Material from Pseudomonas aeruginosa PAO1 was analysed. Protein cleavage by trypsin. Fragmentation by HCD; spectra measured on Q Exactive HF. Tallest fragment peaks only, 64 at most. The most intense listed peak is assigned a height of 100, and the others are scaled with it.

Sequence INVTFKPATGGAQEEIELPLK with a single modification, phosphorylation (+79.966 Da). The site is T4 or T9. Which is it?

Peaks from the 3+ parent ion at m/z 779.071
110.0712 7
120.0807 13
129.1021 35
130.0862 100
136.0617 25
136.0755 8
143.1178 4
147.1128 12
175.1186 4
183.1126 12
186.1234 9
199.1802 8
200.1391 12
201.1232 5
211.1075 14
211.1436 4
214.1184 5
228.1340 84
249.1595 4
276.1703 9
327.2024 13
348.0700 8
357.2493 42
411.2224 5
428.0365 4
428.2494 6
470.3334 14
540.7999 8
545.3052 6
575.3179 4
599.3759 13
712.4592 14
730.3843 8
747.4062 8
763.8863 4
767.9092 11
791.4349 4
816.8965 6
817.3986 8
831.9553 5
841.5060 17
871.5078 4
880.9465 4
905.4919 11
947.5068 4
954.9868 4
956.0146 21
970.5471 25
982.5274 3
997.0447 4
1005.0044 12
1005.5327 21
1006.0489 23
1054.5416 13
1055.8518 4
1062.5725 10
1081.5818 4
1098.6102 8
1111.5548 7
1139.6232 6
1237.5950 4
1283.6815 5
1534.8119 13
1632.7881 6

The modification lies on T9, hence INVTFKPAT(ph)GGAQEEIELPLK. The modification must be on T9, not on T4, to fit b4 at 428.2494, y15(2+) at 816.8965 and y15 at 1632.7881.

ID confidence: 99%
Ion assignments: 120.08 immonium F, 129.10 y1-18, 130.09 y1-17, 147.11 y1, 183.11 int VT-18, 186.12 int NV-28, 200.14 a2, 201.12 int VT, 211.11 b2-17, 211.14 int LP, 214.12 int NV, 228.13 b2, 276.17 int FK, 327.20 b3, 357.25 y3, 411.22 b4-17, 428.25 b4, 470.33 y4, 540.80 y9-18(2+), 575.32 b5, 599.38 y5, 712.46 y6, 767.91 y15-98(2+), 816.90 y15(2+), 817.40 y15(2+) M+1, 831.96 y16-98(2+), 841.51 y7, 871.51 b8, 880.95 y16(2+), 905.49 y17-98(2+), 956.01 y18-98(2+), 970.55 y8, 1005.00 y18(2+), 1054.54 y19(2+), 1062.57 y20-98(2+), 1081.58 y9-17, 1098.61 y9, 1111.55 y20(2+), 1139.62 b12-98, 1237.60 b12, 1283.68 y12, 1534.81 y15-98, 1632.79 y15